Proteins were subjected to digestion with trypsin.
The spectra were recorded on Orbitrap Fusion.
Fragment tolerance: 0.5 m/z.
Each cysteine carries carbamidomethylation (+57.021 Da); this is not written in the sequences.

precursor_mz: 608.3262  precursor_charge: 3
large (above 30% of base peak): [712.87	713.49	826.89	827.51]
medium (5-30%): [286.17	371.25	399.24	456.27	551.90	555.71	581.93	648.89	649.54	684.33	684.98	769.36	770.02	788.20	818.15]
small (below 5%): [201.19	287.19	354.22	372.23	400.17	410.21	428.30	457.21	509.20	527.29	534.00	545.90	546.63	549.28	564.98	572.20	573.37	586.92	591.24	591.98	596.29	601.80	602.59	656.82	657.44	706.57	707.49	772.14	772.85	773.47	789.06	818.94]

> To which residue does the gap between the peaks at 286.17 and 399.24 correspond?
They sit 113.07 apart, and that matches leucine or isoleucine (L/I) (residue mass 113.08).

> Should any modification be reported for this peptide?
No, nothing to report.

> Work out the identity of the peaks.
712.87 is y13^2 | 826.89 is y15^2 | 769.36 is y14^2 | 286.17 is b3 | 684.33 is y12^2 | 399.24 is b4 | 371.25 is a4 | 648.89 is y11^2 | 551.90 is y15^3 | 456.27 is b5 | 602.59 is prec-H2O^3 | 773.47 is y7-NH3 | 527.29 is b6 | 400.17 is b4 13C | 534.00 is y9^2 | 591.24 is y10^2 | 564.98 is b11-H2O^2 | 457.21 is b5 13C

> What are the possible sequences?
#1 GLDLGADDYLIKPFSAK	0.99

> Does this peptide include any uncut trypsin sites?
No missed cleavages.

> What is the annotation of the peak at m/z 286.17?
m/z 286.17 is assigned as b3, that is, the first 3 residues (GLD), charge 1+.